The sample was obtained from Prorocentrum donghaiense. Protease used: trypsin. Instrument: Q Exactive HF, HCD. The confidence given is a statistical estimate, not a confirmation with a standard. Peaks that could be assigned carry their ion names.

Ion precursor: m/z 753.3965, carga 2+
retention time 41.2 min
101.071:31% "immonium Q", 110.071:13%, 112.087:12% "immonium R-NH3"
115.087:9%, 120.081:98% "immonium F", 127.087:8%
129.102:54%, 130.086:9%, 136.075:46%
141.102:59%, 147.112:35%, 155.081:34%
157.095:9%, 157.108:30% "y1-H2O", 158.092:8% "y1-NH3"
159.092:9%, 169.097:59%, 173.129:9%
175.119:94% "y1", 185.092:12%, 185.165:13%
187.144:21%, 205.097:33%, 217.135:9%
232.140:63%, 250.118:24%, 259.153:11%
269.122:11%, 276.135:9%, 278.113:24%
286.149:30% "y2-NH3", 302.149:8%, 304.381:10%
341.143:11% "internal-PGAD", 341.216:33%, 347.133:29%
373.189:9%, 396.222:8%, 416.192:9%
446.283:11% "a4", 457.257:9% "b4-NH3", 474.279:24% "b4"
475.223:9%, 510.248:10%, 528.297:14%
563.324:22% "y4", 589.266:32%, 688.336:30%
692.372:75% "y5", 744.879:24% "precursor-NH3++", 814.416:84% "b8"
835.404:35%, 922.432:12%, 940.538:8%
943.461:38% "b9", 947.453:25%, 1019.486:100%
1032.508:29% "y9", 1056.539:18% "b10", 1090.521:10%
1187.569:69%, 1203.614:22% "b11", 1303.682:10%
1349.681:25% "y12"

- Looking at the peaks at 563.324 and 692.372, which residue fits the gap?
  The difference is 129.048, which corresponds to glutamate (E), residue mass 129.043.

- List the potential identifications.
  RFGLPGADELFQR
Probability correct: 99%

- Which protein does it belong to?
  Clathrin heavy chain (PCOR1329_LOCUS22680, A0ABN9RQ16, Prorocentrum cordatum), residues 372 to 384.